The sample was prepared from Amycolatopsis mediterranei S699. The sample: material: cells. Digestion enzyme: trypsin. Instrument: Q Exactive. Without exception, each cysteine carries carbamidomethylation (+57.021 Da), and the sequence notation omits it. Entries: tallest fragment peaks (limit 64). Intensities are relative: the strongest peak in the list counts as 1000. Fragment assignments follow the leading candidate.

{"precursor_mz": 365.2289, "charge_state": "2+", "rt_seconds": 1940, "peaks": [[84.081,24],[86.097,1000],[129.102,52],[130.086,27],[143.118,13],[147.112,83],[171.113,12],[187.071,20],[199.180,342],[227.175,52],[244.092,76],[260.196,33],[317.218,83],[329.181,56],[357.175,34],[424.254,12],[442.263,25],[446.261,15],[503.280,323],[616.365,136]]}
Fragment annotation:
m/z 147.112: y1+ +K
m/z 260.196: y2+ +L
m/z 317.218: y3+ +G
m/z 446.261: y4+ +E
m/z 503.280: y5+ +G
m/z 616.365: y6+ +L
m/z 227.175: b2+ +LL
m/z 129.102: y1-H2O+
m/z 130.086: y1-NH3+
m/z 199.180: a2+
m/z 143.118: internal LG-CO
m/z 171.113: internal LG
m/z 187.071: internal GE
m/z 244.092: internal GEG
m/z 357.175: internal LGEG
m/z 84.081: Imm-K-NH3
m/z 86.097: Imm-L/I
Match: LLGEGLK (firm)
Chemical formula: C33H60N8O10
Matched intensity: 96%
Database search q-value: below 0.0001
From protein: Secreted protein (RAM_03835, A0A9R0NRF1)
Species: Amycolatopsis mediterranei
Precursor neutral mass: 728.443 Da